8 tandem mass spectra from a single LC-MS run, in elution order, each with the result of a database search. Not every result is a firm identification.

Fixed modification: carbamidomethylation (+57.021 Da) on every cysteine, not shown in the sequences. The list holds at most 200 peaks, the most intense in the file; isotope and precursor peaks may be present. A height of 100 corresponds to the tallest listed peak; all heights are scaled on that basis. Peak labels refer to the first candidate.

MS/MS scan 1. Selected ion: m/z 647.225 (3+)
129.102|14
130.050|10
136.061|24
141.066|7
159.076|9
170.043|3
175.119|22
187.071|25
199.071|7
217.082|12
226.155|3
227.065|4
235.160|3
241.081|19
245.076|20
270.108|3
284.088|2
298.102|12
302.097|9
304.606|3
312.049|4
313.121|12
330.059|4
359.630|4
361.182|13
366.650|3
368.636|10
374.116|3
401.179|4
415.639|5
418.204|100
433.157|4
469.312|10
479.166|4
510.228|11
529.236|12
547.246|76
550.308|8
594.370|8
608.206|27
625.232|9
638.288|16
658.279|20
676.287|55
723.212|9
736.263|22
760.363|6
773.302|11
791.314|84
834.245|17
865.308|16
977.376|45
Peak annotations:
- 175.119: y1
- 361.182: y3
- 418.204: y4
- 547.246: y5
- 676.287: y6
- 791.314: y7
- 977.376: y9
- 834.245: b7
- 401.179: y4-NH3
- 529.236: y5-H2O
- 658.279: y6-H2O
- 773.302: y7-H2O
- 479.166: b5-H3PO4
- 608.206: b6-H3PO4
- 304.606: b6-H3PO4++
- 736.263: b7-H3PO4
- 368.636: b7-H3PO4++
- 865.308: b8-H3PO4
- 433.157: b8-H3PO4++
- 159.076: int(EG-CO)
- 187.071: int(EG)
- 217.082: int(ED-CO)
- 227.065: int(ED-H2O)
- 245.076: int(ED)
- 284.088: int(GED-H2O)
- 302.097: int(GED)
- 374.116: int(EDE)
Top candidate: KGS(ph)GS(ph)EQEGEDEEGGER, 0.99
Chemical formula: C67H108N22O41P2; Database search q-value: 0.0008

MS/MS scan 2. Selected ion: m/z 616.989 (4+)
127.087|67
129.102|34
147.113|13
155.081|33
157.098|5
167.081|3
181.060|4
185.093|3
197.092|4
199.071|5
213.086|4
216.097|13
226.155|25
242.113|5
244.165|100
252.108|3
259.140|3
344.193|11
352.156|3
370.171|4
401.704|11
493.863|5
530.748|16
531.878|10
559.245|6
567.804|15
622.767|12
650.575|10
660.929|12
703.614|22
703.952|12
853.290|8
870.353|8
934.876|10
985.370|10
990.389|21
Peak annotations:
- 147.113: y1
- 244.165: y2
- 344.193: y6++
- 401.704: y7++
- 530.748: y9++
- 493.863: y12+++
- 531.878: y13+++
- 155.081: b2
- 242.113: b3
- 370.171: b4
- 129.102: y1-H2O
- 226.155: y2-H2O
- 622.767: y11-H3PO4++
- 870.353: y15-H3PO4++
- 934.876: y16-H3PO4++
- 127.087: a2
- 157.098: int(PS-CO)
- 167.081: int(PS-H2O)
- 185.093: int(PS)
- 216.097: int(SQ)
- 252.108: int(NH)
Top candidate: GPSQEEEDNHS(ph)DEEDRASEPK, 0.98
Chemical formula: C93H142N29O48P; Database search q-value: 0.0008

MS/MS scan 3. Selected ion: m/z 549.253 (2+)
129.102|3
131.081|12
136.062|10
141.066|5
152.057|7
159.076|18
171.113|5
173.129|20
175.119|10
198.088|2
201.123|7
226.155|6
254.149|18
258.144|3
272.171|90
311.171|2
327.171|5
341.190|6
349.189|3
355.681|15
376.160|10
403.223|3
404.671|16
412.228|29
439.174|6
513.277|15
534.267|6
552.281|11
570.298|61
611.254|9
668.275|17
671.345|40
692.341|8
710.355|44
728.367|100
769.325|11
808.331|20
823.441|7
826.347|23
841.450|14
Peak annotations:
- 175.119: y1
- 272.171: y2
- 439.174: y3
- 611.254: y5
- 668.275: y6
- 769.325: y7
- 159.076: b2
- 341.190: y3-H3PO4
- 412.228: y4-H3PO4
- 513.277: y5-H3PO4
- 671.345: y7-H3PO4
- 376.160: y7-H2O++
- 404.671: y8-H2O++
- 841.450: y9-H3PO4
- 141.066: b2-H2O
- 254.149: b3-H2O
- 311.171: b4-H2O
- 808.331: b9-H2O
- 131.081: a2
- 171.113: int(LG)
- 173.129: int(SL-CO)
- 201.123: int(SL)
- 258.144: int(SLG)
Top candidate: ASLGTGTAS(ph)PR, 0.99
Chemical formula: C41H73N14O19P; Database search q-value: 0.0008

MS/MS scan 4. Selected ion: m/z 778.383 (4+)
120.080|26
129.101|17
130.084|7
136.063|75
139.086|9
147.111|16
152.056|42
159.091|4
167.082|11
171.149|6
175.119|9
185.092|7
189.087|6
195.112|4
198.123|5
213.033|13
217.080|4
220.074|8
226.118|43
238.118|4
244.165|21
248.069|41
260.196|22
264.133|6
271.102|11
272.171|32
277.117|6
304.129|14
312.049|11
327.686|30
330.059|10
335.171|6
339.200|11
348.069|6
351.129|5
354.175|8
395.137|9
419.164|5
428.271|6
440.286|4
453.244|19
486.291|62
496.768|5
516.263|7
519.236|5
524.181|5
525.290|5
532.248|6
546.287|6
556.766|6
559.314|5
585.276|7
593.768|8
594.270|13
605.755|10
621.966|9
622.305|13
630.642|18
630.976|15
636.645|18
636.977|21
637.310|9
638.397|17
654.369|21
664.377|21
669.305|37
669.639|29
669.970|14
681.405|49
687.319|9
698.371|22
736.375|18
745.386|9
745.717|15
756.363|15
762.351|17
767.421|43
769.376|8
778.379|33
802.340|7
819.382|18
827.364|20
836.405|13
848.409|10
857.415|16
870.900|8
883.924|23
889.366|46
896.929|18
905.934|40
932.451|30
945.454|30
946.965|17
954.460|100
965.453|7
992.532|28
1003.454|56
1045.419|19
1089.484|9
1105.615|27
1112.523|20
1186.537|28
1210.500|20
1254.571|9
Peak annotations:
- 175.119: y1
- 272.171: y2
- 428.271: y3
- 654.369: y5
- 327.686: y5++
- 519.236: y8++
- 827.364: y14++
- 1003.454: y18++
- 669.305: y18+++
- 767.421: b7
- 992.532: b9
- 496.768: b9++
- 1105.615: b10
- 857.415: y16-H3PO4++
- 905.934: y17-H3PO4++
- 954.460: y18-H3PO4++
- 778.379: precursor++++
- 339.200: int(PQL)
- 354.175: int(PQGA)
- 453.244: int(PQGAV)
- 159.091: imm(W)
- 669.639: y18+++ iso1
- 669.970: y18+++ iso2
Top candidate: KWPQGAVPQLPPSAPATSEMTTT(ph)PERPR, 0.25; KWPQGAVPQLPPSAPATS(ph)EMTTTPERPR, 0.20; KWPQGAVPQLPPSAPAT(ph)SEMTTTPERPR, 0.15; KWPQGAVPQLPPSAPATSEMT(ph)TTPERPR, 0.15
Positional isomers that this scan does not fully resolve.

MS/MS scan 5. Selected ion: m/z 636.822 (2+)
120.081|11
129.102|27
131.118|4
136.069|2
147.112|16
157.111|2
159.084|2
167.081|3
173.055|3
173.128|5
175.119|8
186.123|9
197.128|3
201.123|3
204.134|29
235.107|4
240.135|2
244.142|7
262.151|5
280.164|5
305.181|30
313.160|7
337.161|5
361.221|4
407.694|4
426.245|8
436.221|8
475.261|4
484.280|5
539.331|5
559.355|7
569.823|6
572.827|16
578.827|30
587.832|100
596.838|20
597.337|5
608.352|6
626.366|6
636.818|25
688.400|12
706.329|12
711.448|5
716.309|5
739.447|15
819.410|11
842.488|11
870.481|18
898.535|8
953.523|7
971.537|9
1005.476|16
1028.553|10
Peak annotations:
- 147.112: y1
- 204.134: y2
- 305.181: y3
- 436.221: y4
- 244.142: b2
- 129.102: y1-H2O
- 186.123: y2-H2O
- 313.160: b3-H3PO4
- 426.245: b4-H3PO4
- 539.331: b5-H3PO4
- 626.366: b6-H3PO4
- 706.329: b6-H2O
- 739.447: b7-H3PO4
- 819.410: b7-H2O
- 870.481: b8-H3PO4
- 971.537: b9-H3PO4
- 1028.553: b10-H3PO4
- 587.832: precursor-H3PO4++
- 636.818: precursor++
- 173.128: int(LS-CO)
- 201.123: int(LS)
Top candidate: RSS(ph)LLSLMTGK, 0.80; RS(ph)SLLSLMTGK, 0.15
Positional isomers that this scan does not fully resolve.

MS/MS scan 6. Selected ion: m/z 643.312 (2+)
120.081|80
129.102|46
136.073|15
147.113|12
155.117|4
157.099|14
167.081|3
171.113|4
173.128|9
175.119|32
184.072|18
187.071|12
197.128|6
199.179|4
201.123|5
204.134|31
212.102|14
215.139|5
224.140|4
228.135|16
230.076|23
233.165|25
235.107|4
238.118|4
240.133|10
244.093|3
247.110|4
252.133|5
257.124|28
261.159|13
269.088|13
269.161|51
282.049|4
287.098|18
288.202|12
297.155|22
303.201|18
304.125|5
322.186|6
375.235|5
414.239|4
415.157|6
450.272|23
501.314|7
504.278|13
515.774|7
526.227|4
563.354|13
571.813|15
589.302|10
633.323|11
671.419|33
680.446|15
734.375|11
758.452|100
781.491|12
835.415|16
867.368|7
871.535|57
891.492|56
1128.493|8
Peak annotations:
- 147.113: y1
- 204.134: y2
- 303.201: y3
- 450.272: y4
- 563.354: y5
- 891.492: y9
- 282.049: b2
- 129.102: y1-H2O
- 184.072: b2-H3PO4
- 297.155: b3-H3PO4
- 526.227: b6-H3PO4
- 228.135: int(LGG)
- 230.076: int(GGD)
- 120.081: imm(F)
Top candidate: NS(ph)LGGDVLFVGK, 0.99
Chemical formula: C54H89N14O20P; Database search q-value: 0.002

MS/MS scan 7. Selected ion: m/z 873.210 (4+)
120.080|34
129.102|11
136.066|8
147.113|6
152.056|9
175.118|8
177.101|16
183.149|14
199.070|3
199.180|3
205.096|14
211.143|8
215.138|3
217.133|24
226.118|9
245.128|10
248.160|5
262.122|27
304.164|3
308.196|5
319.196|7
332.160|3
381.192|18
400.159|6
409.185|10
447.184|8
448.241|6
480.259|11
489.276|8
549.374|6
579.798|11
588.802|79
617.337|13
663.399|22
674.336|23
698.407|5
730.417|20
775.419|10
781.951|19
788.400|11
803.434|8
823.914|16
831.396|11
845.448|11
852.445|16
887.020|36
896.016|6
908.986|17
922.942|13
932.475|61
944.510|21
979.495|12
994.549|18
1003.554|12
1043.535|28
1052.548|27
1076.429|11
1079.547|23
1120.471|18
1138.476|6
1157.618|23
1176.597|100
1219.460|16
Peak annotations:
- 175.118: y1
- 489.276: y4
- 617.337: y5
- 730.417: y6
- 845.448: y7
- 932.475: y8
- 1079.547: y9
- 1176.597: y10
- 588.802: y10++
- 549.374: b5
- 852.445: b15++
- 908.986: b16++
- 944.510: b17++
- 1052.548: b19++
- 1157.618: b21++
- 579.798: y10-H2O++
- 1003.554: b19-H3PO4++
- 1043.535: b19-H2O++
- 183.149: int(LP-CO)
- 211.143: int(LP)
- 215.138: int(LT)
- 217.133: int(PF-CO)
- 226.118: int(QP)
- 245.128: int(PF)
- 308.196: int(LPP)
- 332.160: int(PFS)
- 447.184: int(PFSD)
- 120.080: imm(F)
Top candidate: KLPPLPS(ph)LTSQPHQVLASEPIPFSDLQQVSR, 0.40; KLPPLPSLTS(ph)QPHQVLASEPIPFSDLQQVSR, 0.30; KLPPLPSLT(ph)SQPHQVLASEPIPFSDLQQVSR, 0.20
Positional isomers that this scan does not fully resolve.

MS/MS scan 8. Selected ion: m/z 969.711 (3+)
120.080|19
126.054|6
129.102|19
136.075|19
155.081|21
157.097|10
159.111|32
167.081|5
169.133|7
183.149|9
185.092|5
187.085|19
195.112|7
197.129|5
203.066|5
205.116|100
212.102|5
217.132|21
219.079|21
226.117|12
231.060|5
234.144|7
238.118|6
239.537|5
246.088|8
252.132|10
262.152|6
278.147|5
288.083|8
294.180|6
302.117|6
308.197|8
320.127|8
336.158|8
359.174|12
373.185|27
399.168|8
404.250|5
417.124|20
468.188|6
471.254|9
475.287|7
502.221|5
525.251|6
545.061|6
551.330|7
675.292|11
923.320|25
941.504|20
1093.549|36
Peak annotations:
- 205.116: y2
- 336.158: y3
- 231.060: b2
- 288.083: b3
- 417.124: b4
- 923.320: b9
- 203.066: a2
- 246.088: int(MGG)
- 302.117: int(SMT-H2O)
- 320.127: int(SMT)
- 373.185: int(PFQ)
- 120.080: imm(F)
- 136.075: imm(Y)
Top candidate: DDGEMGGNFLNPFQSESYS(ph)PSMTMSV, 0.40; DDGEMGGNFLNPFQSESYSPS(ph)MTMSV, 0.10
Positional isomers that this scan does not fully resolve.

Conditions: The sample material stems from Homo sapiens. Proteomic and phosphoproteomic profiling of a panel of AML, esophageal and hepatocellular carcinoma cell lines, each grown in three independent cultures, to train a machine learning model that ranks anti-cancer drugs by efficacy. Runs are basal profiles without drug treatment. The sample: material: cancer cell line. For digestion, trypsin was used. These spectra were measured on Q Exactive Plus.